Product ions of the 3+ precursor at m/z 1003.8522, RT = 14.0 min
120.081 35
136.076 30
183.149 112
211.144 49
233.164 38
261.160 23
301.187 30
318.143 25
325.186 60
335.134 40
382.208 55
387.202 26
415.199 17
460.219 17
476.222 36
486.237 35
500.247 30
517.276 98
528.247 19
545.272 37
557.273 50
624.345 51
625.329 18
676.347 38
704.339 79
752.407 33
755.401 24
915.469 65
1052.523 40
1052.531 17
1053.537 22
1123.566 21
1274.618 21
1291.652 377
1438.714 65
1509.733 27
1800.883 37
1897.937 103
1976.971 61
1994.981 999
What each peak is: 624.345 (y6), 752.407 (y7 +Q), 915.469 (y8 +Y), 1052.531 (y9 +H), 1123.566 (y10 +A), 1291.652 (y12 +PA), 1438.714 (y13 +F), 1800.883 (y17), 1897.937 (y18 +P), 1994.981 (y19 +P), 261.160 (b2 +FI), 1274.618 (y12-NH3), 1976.971 (y19-H2O), 625.329 (b6-NH3), 233.164 (a2), 183.149 (int. IP-CO), 211.144 (int. IP), 318.143 (int. GYP), 325.186 (int. PIN), 335.134 (int. NGY), 382.208 (int. PING), 387.202 (int. AAFP), 415.199 (int. PPGY), 460.219 (int. PGYAA), 486.237 (int. PPGYA), 545.272 (int. PINGY), 557.273 (int. PPGYAA), 120.081 (immonium F), 136.076 (immonium Y)
Assignment: FIPINGYPIPPGYAAFPAAHYQPTGPPR (prob. 0.90)
Mods: none
Chemical formula: C146H205N35O35
Backbone bonds with an ion: 11 of 27
Measured neutral mass: 3008.535 Da

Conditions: Recorded for this sample: material: cells. The protease used was trypsin. Tandem mass spectra were obtained on Orbitrap Fusion Lumos.